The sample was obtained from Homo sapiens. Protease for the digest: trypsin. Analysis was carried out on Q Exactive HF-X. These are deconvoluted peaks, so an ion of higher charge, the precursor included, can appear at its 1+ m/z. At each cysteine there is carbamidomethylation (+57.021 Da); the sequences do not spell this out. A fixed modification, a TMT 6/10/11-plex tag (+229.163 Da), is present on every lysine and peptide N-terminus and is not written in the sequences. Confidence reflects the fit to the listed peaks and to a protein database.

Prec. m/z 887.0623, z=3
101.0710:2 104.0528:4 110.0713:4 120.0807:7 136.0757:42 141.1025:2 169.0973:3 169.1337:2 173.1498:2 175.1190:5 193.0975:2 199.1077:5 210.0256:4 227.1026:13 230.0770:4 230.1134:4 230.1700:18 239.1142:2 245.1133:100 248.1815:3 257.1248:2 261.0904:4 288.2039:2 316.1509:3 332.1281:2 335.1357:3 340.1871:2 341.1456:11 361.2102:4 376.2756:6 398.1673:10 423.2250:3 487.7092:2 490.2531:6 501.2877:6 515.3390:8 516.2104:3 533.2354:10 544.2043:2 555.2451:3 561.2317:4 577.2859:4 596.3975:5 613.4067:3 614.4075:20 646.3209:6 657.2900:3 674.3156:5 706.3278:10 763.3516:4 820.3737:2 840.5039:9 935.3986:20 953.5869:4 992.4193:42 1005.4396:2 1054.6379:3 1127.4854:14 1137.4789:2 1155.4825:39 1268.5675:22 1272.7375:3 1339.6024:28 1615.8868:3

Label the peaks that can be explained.
y2 245.1133 | y3 316.1509 | b1 361.2102 | b2 490.2531 | b3 577.2859 | b4 706.3278 | b5 763.3516 | b6 820.3737 | b7 935.3986 | b8 992.4193 | b9 1155.4825 | b10 1268.5675 | b11 1339.6024 | y2-H2O 227.1026 | b9-H2O 1137.4789 | a9 1127.4854 | int(AP-CO) 141.1025 | int(AP) 169.0973 | int(GGD) 230.0770 | int(ME) 261.0904 | int(MEA) 332.1281 | int(NGY) 335.1357 | int(PEN) 341.1456 | int(PENG) 398.1673 | int(PENGY) 561.2317 | int(PENGYL) 674.3156 | Imm-M 104.0528 | Imm-Y 136.0757 | tag ion 230.1700

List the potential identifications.
1. MESEGGDGYLAPENGYLMEAAPE (99%)

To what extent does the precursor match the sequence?
Expected m/z 887.0629; deviation -0.7 ppm.

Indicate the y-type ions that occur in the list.
y2 and y3.

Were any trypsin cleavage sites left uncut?
None present.

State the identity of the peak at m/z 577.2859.
The peak at m/z 577.2859 belongs to b3, i.e. the first 3 residues (MES), charge 1+.